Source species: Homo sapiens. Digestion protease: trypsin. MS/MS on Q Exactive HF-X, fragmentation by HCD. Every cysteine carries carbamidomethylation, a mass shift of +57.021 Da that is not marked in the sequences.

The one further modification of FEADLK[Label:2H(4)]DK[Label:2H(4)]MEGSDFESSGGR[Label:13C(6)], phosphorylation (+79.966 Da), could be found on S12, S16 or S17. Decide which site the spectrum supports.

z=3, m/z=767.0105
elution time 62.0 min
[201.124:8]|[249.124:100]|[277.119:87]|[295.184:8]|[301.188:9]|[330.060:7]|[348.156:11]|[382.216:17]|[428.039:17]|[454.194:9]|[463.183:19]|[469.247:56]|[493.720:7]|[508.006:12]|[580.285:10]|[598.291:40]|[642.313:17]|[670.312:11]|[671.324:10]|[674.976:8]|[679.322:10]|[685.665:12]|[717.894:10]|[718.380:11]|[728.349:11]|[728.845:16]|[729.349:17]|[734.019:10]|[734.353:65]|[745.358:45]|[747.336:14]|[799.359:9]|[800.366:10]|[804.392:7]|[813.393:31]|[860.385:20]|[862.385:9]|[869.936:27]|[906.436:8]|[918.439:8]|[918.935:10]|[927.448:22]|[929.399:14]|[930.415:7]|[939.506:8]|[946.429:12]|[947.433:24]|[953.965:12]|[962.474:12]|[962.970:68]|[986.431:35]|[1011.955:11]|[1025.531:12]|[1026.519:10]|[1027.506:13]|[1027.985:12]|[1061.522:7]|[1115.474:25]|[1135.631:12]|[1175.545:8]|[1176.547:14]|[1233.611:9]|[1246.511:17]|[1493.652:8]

Checked against y5 at 469.247, y6 at 598.291 and y7 at 745.358: S12 fits, no fit for S16. y5 at 469.247, y6 at 598.291 and y7 at 745.358: consistent with S12, not with S17. With the modification at S12, the peptide reads FEADLK[Label:2H(4)]DK[Label:2H(4)]MEGS[Phospho]DFESSGGR[Label:13C(6)].

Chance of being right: 0.99
Peak labels:
m/z 249.124: a2
m/z 277.119: b2
m/z 295.184: y3
m/z 348.156: b3
m/z 382.216: y4
m/z 463.183: b4
m/z 469.247: y5
m/z 493.720: y10-H3PO4^2
m/z 580.285: y6-H2O
m/z 598.291: y6
m/z 674.976: y18^3
m/z 728.845: b13-H3PO4^2
m/z 729.349: b13-H3PO4^2 13C
m/z 734.353: prec-H3PO4^3
m/z 745.358: y7
m/z 747.336: y14-H3PO4^2
m/z 813.393: y15-H3PO4^2
m/z 860.385: y8
m/z 862.385: y15^2
m/z 869.936: y16-H3PO4^2
m/z 918.935: y16^2
m/z 927.448: y17-H3PO4^2
m/z 929.399: y9-H3PO4
m/z 962.970: y18-H3PO4^2
m/z 986.431: y10-H3PO4
m/z 1011.955: y18^2
m/z 1115.474: y11-H3PO4
m/z 1246.511: y12-H3PO4
m/z 1493.652: y14-H3PO4